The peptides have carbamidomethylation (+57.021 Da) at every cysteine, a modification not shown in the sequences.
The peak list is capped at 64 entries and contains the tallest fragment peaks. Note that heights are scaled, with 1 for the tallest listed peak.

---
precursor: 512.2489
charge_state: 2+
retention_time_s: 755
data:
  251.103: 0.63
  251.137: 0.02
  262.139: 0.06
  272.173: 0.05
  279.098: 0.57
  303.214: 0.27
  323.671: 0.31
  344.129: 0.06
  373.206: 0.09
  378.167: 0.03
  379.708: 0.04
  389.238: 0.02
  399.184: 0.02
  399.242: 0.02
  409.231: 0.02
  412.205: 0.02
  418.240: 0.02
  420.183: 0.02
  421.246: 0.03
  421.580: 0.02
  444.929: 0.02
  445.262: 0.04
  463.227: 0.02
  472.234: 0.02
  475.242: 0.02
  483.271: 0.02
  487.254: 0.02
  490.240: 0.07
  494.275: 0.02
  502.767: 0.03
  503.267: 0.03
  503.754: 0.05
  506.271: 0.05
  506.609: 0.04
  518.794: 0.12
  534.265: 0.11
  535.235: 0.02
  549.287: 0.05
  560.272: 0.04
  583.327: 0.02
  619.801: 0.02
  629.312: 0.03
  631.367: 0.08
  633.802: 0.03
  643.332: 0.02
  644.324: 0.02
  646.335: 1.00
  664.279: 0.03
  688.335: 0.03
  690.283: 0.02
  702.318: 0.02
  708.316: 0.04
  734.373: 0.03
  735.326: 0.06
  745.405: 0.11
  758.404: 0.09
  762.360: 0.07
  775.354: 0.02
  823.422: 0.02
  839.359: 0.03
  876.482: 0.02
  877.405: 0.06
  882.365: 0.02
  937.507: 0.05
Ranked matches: {"DYVPMDKR": "confident"}
Molecular formula: C44H70N12O14S
Share of listed intensity explained: 63%
Bonds covered: 5 of 7
Measured neutral mass: 1022.483 Da
Order not fixed by the main ion series: D1-Y2, K7-R8
Interpreted peaks: 303.214 [y2], 418.240 [y3], 549.287 [y4], 646.335 [y5], 323.671 [y5++], 745.405 [y6], 373.206 [y6++], 279.098 [b2], 378.167 [b3], 629.312 [y5-NH3], 251.103 [a2], 344.129 [internal PMD]

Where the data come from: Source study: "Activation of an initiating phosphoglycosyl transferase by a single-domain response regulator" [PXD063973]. The sample under study is from Myxococcus xanthus DK 1622. The sample: strain: DK1622 background; material: cells. Cleaved with trypsin. Which instrument and fragmentation? Orbitrap Exploris 480 and HCD.